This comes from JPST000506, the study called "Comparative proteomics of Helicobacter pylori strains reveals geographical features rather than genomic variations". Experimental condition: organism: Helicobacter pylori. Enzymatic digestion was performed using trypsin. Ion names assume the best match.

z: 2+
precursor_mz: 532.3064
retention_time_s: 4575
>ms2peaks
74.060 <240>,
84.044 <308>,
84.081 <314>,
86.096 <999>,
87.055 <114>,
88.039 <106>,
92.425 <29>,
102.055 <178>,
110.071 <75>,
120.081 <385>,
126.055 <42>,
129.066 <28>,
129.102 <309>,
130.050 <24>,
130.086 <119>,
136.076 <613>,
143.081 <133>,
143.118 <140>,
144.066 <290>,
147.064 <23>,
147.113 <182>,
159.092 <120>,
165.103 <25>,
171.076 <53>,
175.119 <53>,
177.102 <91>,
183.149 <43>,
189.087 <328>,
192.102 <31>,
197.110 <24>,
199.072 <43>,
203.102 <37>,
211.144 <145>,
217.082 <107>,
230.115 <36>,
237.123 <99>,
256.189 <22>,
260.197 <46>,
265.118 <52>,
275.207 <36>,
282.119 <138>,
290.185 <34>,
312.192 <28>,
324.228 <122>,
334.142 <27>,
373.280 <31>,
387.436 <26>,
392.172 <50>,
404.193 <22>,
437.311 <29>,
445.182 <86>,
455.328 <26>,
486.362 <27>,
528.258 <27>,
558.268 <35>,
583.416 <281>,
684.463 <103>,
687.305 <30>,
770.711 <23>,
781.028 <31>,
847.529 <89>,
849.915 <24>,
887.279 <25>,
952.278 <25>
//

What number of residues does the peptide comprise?
The peptide has 9 residues.

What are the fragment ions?
147.113 (y1 +K), 260.197 (y2 +L), 373.280 (y3 +L), 486.362 (y4 +L), 583.416 (y5 +P), 684.463 (y6 +T), 847.529 (y7 +Y), 217.082 (b2 +DT), 129.102 (y1-H2O), 130.086 (y1-NH3), 199.072 (b2-H2O), 88.039 (a1), 189.087 (a2), 183.149 (internal PL-CO), 211.144 (internal PL), 237.123 (internal TY-CO), 265.118 (internal TY), 312.192 (internal TPL), 324.228 (internal PLL), 437.311 (internal PLLL), 74.060 (immonium T), 84.081 (immonium K-NH3), 86.096 (immonium L/I), 136.076 (immonium Y)

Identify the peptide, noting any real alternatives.
DTYTPLLLK
Conf.: confident

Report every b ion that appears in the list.
b2.

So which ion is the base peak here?
m/z 86.096 is identified as immonium L/I, representing the immonium ion of leucine or isoleucine.

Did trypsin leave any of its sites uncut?
None.